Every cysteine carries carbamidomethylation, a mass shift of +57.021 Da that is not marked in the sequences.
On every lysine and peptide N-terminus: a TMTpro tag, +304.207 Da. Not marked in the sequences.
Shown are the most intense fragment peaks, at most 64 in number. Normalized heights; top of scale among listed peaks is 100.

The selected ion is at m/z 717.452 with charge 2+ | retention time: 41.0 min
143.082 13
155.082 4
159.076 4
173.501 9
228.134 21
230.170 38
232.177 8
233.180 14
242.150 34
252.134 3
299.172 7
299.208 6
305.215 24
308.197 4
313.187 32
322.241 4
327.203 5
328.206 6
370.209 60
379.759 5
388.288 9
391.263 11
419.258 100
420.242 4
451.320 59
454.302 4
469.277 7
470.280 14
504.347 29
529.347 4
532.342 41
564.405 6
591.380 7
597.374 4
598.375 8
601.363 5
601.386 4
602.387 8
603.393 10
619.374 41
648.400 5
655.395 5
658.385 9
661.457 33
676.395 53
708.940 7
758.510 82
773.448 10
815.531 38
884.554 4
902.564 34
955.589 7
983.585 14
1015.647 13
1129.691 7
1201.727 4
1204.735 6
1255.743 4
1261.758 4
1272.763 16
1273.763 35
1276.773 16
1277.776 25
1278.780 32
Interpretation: SLNGPPLK, fairly high, 95%
Formula: C53[13C]14H114N12[15N]4O17; Theoretical neutral mass: 1432.8899 Da; Matched intensity: 36%; From protein: Tyrosine-protein kinase BAZ1B (Baz1b, A6J0E2); Taxon: Rattus norvegicus
Assigned peaks:
m/z 252.134: int. GPP
m/z 305.215: whole tag
m/z 308.197: int. PPL
m/z 379.759: y4 2+
m/z 451.320: y1
m/z 564.405: y2
m/z 591.380: a3
m/z 601.363: b3-H2O
m/z 619.374: b3
m/z 648.400: a4
m/z 658.385: b4-H2O
m/z 661.457: y3
m/z 676.395: b4
m/z 708.940: p-NH3 2+
m/z 758.510: y4
m/z 773.448: b5
m/z 815.531: y5
m/z 955.589: a7
m/z 983.585: b7

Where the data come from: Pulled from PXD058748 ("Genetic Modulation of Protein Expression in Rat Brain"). The sample was prepared from Rattus norvegicus. Recorded for this sample: material: whole brain. The peptides come from proteins digested with trypsin. Data were collected with HCD fragmentation on Orbitrap Fusion.